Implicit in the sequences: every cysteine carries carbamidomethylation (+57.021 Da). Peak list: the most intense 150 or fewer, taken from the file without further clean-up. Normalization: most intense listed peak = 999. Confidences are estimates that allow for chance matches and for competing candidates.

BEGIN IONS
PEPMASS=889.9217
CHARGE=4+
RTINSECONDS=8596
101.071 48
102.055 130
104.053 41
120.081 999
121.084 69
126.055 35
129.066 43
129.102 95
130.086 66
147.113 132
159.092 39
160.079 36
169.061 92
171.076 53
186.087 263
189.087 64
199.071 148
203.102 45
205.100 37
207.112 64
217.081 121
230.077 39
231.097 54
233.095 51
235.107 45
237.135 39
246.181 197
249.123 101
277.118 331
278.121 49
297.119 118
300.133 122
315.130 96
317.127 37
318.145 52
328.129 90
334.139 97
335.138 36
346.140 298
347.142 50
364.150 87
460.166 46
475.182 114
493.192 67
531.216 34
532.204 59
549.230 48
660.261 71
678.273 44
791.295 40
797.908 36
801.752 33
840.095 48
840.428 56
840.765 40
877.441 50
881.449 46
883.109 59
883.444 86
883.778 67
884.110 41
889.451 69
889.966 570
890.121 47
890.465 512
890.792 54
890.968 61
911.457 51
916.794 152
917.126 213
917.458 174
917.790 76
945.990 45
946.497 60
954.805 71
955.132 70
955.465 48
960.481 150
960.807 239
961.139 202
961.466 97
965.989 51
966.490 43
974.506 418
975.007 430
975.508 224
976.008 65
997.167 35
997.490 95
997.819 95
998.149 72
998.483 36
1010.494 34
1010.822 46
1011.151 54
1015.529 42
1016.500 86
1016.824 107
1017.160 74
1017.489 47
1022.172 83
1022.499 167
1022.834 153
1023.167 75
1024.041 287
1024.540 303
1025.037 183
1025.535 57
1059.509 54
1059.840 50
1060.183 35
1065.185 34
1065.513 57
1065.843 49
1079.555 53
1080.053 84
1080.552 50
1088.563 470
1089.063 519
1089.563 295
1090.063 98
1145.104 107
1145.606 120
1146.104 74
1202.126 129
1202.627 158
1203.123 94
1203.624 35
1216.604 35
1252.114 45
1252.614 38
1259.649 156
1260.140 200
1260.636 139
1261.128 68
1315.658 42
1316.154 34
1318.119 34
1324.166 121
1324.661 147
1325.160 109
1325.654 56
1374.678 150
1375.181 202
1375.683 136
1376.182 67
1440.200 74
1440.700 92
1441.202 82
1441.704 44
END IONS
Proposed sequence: ESFEGQMTEDNIEVGICNEAGFRRLTPTEVK
Confidence: 0.99
Molecular formula: C150H238N42O54S2
Monoisotopic mass: 3555.6610 Da
Precursor error: -0.9 ppm
Share of listed intensity explained: 79%
Bonds covered: 15 of 30
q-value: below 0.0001
Organism: Homo sapiens
Stretches of unproven order: E1-S2, G5-Q6, I16-E29
Assigned peaks:
m/z 101.07: imm(Q)
m/z 102.06: a1+
m/z 104.05: imm(M)
m/z 120.08: imm(F)
m/z 121.08: imm(F) 13C
m/z 129.07: internal-AG
m/z 129.10: y1-H2O+
m/z 130.09: y1-NH3+
m/z 147.11: y1+
m/z 186.09: internal-GQ
m/z 189.09: a2+
m/z 199.07: b2-H2O+
m/z 203.10: internal-TE-CO
m/z 205.10: internal-MT-CO
m/z 207.11: internal-SF-CO
m/z 217.08: b2+
m/z 230.08: internal-DN
m/z 231.10: internal-TE
m/z 233.10: internal-MT
m/z 235.11: internal-SF
m/z 246.18: y2+
m/z 249.12: internal-FE-CO
m/z 277.12: internal-FE
m/z 278.12: internal-FE 13C
m/z 297.12: internal-EGQ-H2O
m/z 315.13: internal-EGQ
m/z 317.13: internal-GQM
m/z 334.14: internal-FEG
m/z 346.14: b3-H2O+
m/z 347.14: b3-H2O+ 13C
m/z 364.15: b3+
m/z 460.17: internal-TEDN
m/z 475.18: b4-H2O+
m/z 493.19: b4+
m/z 532.20: b5-H2O+
m/z 660.26: b6-H2O+
m/z 678.27: b6+
m/z 791.30: b7-H2O+
m/z 801.75: y21+++
m/z 840.10: y22+++
m/z 840.43: y22+++ 13C
m/z 840.77: y22+++ 13C2
m/z 883.11: y23+++
m/z 883.44: y23+++ 13C
m/z 883.78: y23+++ 13C2
m/z 884.11: y23+++ 13C3
m/z 916.79: y24+++
m/z 917.13: y24+++ 13C
m/z 917.46: y24+++ 13C2
m/z 917.79: y24+++ 13C3
m/z 945.99: y16++
m/z 946.50: y16++ 13C
m/z 960.48: y25+++
m/z 960.81: y25+++ 13C
m/z 961.14: y25+++ 13C2
m/z 961.47: y25+++ 13C3
m/z 965.99: y17-NH3++
m/z 966.49: y17-NH3++ 13C
m/z 974.51: y17++
m/z 975.01: y17++ 13C
m/z 975.51: y17++ 13C2
m/z 976.01: y17++ 13C3
m/z 1015.53: y18-NH3++
m/z 1022.17: y27+++
m/z 1022.50: y27+++ 13C
m/z 1022.83: y27+++ 13C2
m/z 1023.17: y27+++ 13C3
m/z 1024.04: y18++
m/z 1024.54: y18++ 13C
m/z 1025.04: y18++ 13C2
m/z 1025.54: y18++ 13C3
m/z 1065.19: y28+++
m/z 1065.51: y28+++ 13C
m/z 1065.84: y28+++ 13C2
m/z 1079.56: y19-H2O++
m/z 1080.05: y19-NH3++
m/z 1080.55: y19-NH3++ 13C
m/z 1088.56: y19++
m/z 1089.06: y19++ 13C
m/z 1089.56: y19++ 13C2
m/z 1090.06: y19++ 13C3
m/z 1145.10: y20++
m/z 1145.61: y20++ 13C
m/z 1146.10: y20++ 13C2
m/z 1202.13: y21++
m/z 1202.63: y21++ 13C
m/z 1203.12: y21++ 13C2
m/z 1203.62: y21++ 13C3
m/z 1259.65: y22++
m/z 1260.14: y22++ 13C
m/z 1260.64: y22++ 13C2
m/z 1261.13: y22++ 13C3
m/z 1315.66: y23-NH3++
m/z 1316.15: y23-NH3++ 13C
m/z 1324.17: y23++
m/z 1324.66: y23++ 13C
m/z 1325.16: y23++ 13C2
m/z 1325.65: y23++ 13C3
m/z 1374.68: y24++
m/z 1375.18: y24++ 13C
m/z 1375.68: y24++ 13C2
m/z 1376.18: y24++ 13C3
m/z 1440.20: y25++
m/z 1440.70: y25++ 13C
m/z 1441.20: y25++ 13C2
m/z 1441.70: y25++ 13C3

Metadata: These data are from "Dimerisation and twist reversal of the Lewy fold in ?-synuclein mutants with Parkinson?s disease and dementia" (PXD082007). Material from Homo sapiens was analysed. Experimental condition: material: brain; extract: sarkosyl-insoluble fraction; clinical group: Parkinson's disease; method: label-free LC-MS/MS, Q Exactive Plus. Digestion: trypsin. The experiment used HCD for fragmentation.